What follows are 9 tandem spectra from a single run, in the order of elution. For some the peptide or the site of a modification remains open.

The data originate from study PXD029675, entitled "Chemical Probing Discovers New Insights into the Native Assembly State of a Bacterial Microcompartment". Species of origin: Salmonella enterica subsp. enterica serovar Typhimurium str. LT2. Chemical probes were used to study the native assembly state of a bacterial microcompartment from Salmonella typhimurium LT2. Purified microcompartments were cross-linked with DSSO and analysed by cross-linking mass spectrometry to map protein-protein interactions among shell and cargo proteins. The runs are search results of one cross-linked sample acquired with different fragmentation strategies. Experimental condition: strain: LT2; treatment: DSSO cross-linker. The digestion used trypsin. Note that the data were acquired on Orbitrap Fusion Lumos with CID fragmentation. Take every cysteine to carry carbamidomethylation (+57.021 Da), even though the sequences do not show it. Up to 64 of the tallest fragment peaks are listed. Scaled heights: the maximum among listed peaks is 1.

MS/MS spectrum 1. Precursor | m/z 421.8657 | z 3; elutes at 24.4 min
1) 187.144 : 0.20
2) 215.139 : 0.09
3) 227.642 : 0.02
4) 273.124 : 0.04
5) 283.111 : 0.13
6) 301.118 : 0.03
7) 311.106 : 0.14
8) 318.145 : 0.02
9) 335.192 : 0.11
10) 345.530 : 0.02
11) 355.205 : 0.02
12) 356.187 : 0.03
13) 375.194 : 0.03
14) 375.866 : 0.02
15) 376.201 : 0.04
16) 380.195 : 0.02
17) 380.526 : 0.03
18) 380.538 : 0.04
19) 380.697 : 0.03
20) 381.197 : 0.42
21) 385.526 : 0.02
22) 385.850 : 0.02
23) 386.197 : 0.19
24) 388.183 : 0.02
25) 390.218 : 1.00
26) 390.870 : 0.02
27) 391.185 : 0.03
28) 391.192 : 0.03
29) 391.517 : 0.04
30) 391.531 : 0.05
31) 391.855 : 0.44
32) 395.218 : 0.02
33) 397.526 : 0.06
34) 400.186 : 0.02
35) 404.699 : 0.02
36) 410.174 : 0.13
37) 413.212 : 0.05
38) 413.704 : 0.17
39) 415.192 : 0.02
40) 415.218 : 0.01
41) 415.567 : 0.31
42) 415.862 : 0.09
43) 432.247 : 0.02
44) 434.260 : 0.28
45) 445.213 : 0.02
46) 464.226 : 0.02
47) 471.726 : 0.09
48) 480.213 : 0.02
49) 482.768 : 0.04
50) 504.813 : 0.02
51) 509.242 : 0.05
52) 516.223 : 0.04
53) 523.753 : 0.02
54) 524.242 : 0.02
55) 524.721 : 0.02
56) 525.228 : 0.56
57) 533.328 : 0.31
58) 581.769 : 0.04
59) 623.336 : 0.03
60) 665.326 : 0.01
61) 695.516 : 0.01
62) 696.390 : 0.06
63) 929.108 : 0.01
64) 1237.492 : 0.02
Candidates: no reliable match

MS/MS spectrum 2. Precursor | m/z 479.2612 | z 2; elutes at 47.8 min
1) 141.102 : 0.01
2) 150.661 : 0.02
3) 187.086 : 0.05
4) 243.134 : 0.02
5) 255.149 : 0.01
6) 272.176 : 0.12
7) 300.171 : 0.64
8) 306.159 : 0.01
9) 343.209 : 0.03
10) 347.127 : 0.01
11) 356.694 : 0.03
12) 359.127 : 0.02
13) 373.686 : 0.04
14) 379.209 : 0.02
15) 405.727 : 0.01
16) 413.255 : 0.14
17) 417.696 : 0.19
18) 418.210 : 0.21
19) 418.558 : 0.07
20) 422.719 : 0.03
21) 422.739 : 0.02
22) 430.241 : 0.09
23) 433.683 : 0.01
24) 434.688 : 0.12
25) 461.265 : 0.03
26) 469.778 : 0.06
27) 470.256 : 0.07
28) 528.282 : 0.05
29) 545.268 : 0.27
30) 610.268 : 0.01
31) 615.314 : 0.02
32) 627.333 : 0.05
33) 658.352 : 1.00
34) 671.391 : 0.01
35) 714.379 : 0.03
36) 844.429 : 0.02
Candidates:
- LWLTPDGR (confidence 40%)
Labelled peaks:
1) 141.102 : 0.01 <unassigned>
2) 150.661 : 0.02 <unassigned>
3) 187.086 : 0.05 <unassigned>
4) 243.134 : 0.02 <unassigned>
5) 255.149 : 0.01 <unassigned>
6) 272.176 : 0.12 <a2>
7) 300.171 : 0.64 <b2>
8) 306.159 : 0.01 <unassigned>
9) 343.209 : 0.03 <unassigned>
10) 347.127 : 0.01 <unassigned>
11) 356.694 : 0.03 <unassigned>
12) 359.127 : 0.02 <unassigned>
13) 373.686 : 0.04 <unassigned>
14) 379.209 : 0.02 <unassigned>
15) 405.727 : 0.01 <unassigned>
16) 413.255 : 0.14 <b3>
17) 417.696 : 0.19 <unassigned>
18) 418.210 : 0.21 <unassigned>
19) 418.558 : 0.07 <unassigned>
20) 422.719 : 0.03 <y7++>
21) 422.739 : 0.02 <unassigned>
22) 430.241 : 0.09 <unassigned>
23) 433.683 : 0.01 <unassigned>
24) 434.688 : 0.12 <unassigned>
25) 461.265 : 0.03 <unassigned>
26) 469.778 : 0.06 <unassigned>
27) 470.256 : 0.07 <prec-H2O++>
28) 528.282 : 0.05 <unassigned>
29) 545.268 : 0.27 <y5>
30) 610.268 : 0.01 <unassigned>
31) 615.314 : 0.02 <unassigned>
32) 627.333 : 0.05 <unassigned>
33) 658.352 : 1.00 <y6>
34) 671.391 : 0.01 <unassigned>
35) 714.379 : 0.03 <unassigned>
36) 844.429 : 0.02 <y7>

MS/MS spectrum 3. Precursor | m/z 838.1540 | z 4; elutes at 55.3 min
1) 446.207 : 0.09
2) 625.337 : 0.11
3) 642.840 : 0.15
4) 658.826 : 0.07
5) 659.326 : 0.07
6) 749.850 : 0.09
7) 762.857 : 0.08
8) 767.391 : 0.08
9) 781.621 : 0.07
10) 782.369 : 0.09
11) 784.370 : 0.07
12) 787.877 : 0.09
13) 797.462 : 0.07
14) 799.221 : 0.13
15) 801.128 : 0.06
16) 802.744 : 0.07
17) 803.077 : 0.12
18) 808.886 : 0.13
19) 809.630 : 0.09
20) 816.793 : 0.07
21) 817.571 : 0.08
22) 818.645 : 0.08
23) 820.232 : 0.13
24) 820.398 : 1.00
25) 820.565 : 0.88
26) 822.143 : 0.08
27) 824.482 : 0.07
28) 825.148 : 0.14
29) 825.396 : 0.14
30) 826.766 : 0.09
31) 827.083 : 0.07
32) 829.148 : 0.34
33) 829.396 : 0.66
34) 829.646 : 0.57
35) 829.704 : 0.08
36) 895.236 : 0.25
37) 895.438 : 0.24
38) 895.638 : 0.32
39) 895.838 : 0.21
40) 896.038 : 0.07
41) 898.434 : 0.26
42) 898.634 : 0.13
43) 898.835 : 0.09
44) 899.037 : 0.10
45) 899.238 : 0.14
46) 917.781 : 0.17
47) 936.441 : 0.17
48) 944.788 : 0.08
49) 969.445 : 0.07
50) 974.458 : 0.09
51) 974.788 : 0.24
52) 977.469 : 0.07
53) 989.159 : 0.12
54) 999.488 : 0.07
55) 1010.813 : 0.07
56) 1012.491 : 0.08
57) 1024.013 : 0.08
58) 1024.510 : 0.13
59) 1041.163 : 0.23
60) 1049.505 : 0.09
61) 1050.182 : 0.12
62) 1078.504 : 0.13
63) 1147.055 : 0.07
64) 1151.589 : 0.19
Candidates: unknown

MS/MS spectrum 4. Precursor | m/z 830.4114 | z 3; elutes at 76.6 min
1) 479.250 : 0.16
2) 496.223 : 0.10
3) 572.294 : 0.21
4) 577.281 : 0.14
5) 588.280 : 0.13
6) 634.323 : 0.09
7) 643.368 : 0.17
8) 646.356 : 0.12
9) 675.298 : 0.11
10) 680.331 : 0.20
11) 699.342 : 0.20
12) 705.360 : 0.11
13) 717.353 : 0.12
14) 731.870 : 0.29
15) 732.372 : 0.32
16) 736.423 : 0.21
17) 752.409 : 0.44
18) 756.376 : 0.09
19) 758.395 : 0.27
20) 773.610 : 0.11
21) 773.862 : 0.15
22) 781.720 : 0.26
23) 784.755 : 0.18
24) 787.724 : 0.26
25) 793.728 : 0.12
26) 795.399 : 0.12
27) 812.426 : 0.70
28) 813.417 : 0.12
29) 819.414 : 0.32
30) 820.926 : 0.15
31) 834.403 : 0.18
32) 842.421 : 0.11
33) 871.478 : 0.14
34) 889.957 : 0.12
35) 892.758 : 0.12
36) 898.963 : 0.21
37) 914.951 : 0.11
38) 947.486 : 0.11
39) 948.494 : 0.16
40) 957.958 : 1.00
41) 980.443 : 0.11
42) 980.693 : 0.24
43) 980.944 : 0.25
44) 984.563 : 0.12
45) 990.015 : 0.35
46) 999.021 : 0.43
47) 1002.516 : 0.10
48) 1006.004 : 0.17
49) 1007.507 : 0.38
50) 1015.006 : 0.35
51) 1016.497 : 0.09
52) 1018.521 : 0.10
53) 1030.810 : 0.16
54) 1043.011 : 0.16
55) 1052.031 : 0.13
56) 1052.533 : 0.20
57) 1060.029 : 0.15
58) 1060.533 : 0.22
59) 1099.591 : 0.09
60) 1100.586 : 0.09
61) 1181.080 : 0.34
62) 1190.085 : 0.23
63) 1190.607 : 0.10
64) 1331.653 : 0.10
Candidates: no peptide assigned

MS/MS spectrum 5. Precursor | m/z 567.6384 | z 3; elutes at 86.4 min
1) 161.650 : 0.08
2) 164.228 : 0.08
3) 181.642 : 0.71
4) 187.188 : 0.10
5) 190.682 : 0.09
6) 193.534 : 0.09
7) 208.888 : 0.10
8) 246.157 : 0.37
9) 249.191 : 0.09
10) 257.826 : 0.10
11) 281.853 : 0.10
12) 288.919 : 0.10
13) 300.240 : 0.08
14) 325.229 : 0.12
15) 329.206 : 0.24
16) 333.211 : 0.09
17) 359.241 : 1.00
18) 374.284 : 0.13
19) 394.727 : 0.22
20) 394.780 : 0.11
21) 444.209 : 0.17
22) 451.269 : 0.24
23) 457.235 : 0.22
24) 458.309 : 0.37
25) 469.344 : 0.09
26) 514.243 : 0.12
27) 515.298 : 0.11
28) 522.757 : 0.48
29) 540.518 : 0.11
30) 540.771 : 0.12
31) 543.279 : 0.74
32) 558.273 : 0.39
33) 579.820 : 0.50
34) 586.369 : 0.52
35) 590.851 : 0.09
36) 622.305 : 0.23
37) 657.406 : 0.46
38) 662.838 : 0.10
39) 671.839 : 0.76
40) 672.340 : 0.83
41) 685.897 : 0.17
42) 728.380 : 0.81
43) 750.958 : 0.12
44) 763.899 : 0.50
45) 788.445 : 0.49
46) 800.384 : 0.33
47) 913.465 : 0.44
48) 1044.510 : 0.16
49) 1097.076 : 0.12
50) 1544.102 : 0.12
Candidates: no confident match

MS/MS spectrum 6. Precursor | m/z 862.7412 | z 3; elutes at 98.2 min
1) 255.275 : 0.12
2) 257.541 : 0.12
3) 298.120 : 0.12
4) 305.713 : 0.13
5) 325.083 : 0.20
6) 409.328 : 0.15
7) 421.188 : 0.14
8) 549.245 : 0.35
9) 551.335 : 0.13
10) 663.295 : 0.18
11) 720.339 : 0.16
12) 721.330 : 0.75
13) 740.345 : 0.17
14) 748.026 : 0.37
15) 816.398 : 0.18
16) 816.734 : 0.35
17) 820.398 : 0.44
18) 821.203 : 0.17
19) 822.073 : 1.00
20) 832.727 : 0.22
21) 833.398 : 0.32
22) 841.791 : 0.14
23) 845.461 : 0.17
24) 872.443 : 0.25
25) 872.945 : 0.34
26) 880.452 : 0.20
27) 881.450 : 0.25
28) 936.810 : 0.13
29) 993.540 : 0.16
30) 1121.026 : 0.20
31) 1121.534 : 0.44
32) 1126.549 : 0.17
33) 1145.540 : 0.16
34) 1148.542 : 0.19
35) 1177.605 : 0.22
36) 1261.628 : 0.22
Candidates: no reliable match

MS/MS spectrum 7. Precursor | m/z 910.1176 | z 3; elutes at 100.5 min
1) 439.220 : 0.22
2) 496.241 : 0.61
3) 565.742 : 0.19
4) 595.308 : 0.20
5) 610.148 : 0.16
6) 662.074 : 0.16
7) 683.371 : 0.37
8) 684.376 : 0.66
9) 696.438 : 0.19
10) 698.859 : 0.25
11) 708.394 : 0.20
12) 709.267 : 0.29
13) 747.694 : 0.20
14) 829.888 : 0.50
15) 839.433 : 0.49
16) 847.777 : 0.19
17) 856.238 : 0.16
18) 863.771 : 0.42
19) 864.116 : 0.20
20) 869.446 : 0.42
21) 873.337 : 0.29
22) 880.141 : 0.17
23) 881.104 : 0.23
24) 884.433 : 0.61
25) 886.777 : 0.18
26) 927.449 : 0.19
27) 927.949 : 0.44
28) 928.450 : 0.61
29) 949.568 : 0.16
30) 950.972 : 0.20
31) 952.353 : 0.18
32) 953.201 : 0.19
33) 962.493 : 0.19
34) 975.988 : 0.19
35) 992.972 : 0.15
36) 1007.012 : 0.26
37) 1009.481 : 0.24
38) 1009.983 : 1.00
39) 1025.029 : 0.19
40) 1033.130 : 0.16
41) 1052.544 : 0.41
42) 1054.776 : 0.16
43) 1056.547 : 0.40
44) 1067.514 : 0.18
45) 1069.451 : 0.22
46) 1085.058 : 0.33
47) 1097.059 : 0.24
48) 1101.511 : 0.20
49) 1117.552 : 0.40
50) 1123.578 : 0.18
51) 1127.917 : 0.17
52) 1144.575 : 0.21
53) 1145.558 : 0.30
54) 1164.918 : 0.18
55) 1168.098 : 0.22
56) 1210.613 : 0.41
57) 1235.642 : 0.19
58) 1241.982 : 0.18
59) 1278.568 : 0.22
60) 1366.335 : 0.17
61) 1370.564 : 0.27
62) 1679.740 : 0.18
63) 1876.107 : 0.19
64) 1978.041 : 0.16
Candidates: unknown

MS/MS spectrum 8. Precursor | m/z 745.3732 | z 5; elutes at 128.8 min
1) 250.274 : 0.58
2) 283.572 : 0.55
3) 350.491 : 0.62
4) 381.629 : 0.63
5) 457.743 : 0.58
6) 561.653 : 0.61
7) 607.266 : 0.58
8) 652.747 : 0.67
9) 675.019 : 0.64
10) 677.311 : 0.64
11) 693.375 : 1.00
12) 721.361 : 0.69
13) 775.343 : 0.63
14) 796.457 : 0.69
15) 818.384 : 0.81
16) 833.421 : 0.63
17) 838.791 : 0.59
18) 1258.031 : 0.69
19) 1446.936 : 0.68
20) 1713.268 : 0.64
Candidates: unidentified

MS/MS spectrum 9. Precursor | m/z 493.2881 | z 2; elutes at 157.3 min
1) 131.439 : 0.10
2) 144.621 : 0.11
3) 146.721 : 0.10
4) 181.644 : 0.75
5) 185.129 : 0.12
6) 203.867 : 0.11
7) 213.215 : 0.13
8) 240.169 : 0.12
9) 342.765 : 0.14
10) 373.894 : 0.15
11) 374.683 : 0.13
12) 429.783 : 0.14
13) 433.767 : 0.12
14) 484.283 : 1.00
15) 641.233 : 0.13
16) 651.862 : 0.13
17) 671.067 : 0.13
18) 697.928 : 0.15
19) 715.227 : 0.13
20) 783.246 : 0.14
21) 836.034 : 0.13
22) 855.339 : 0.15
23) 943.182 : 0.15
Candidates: no peptide assigned